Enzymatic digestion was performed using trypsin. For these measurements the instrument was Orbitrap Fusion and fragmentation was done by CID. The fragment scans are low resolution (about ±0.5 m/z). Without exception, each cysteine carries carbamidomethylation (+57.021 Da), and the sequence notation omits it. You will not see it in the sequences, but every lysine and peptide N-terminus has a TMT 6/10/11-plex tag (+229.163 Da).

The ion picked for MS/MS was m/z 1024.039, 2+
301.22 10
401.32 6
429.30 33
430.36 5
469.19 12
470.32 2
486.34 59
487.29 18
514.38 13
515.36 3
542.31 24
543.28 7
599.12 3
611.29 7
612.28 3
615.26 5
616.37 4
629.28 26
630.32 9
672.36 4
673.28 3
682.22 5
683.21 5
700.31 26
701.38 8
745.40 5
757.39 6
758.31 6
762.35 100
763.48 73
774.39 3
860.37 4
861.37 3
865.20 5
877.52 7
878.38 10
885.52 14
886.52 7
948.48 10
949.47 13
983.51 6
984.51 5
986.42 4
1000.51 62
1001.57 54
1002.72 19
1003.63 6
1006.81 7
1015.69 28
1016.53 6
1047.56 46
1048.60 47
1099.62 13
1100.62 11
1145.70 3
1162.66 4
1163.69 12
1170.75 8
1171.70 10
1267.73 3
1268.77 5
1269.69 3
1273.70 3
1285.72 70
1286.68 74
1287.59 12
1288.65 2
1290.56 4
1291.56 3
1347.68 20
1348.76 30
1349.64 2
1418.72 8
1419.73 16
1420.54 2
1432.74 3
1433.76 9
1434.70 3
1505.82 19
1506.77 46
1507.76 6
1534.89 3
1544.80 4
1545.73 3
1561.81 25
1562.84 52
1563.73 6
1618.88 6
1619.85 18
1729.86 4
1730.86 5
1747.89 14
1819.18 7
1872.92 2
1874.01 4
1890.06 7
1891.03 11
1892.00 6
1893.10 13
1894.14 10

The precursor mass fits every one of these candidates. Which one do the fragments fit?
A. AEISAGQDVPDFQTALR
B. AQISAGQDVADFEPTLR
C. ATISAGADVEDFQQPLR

B fits best. In terms of matched b and y ions, the counts are 10 for A, 26 for B and 6 for C.

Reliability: 99%
Fragment ions:
ion	m/z
b1	301.22
a2	401.32
b2	429.30
b2 13C	430.36
y4	486.34
y4 13C	487.29
a3	514.38
b3	542.31
b3 13C	543.28
b4-H2O	611.29
y5	615.26
b4	629.28
b4 13C	630.32
a5	672.36
b5	700.31
b5 13C	701.38
y6-NH3	745.40
b6	757.39
y6	762.35
y7-NH3	860.37
y7-NH3 13C	861.37
y7	877.52
b7	885.52
b7 13C	886.52
y8	948.48
b8-NH3	983.51
b8	1000.51
y9	1047.56
b9	1099.62
b9 13C	1100.62
y10	1162.66
b10	1170.75
b11-H2O	1267.73
b11-NH3	1268.77
b11-NH3 13C	1269.69
y11-NH3	1273.70
b11	1285.72
y11	1290.56
y11 13C	1291.56
y12	1347.68
y13	1418.72
b12	1432.74
y14	1505.82
b13-NH3	1544.80
b13-NH3 13C	1545.73
b13	1561.81
y15	1618.88
y16-NH3	1729.86
y16-NH3 13C	1730.86
b16	1872.92